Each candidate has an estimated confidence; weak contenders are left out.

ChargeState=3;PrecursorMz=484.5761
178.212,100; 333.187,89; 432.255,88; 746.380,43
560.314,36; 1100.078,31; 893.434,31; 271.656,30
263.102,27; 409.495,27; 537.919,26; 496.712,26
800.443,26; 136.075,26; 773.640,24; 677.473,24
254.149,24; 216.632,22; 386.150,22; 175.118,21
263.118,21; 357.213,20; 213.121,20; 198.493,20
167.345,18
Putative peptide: LSAASEFDAQVASR (confidence 0.90)
PTMs: none
Monoisotopic mass: 1450.7052 Da
Precursor error: +0.9 ppm
Matched intensity: 49%
Bond coverage: 6 of 13
Taxon: Mycolicibacterium smegmatis
Measured neutral mass: 1450.706 Da
Order taken from the database: L1-E6, D8-A9, A12-S13
Explained peaks:
m/z 175.118: y1
m/z 216.632: y4^2+
m/z 254.149: b3-18
m/z 263.102: FD internal
m/z 271.656: y5-18^2+
m/z 333.187: y3
m/z 432.255: y4
m/z 560.314: y5
m/z 746.380: y7
m/z 893.434: y8

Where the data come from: Sample from Mycolicibacterium smegmatis. Experimental condition: material: cells; genotype: wild type (untagged); time: stationary phase (24 h); medium: Middlebrook 7H9 with 0.2% glycerol and 0.05% Tween 80; extract: anti-FLAG immunoprecipitation eluate. The enzyme used for digestion was trypsin. Precursors were fragmented using HCD; instrument: Orbitrap Fusion Lumos.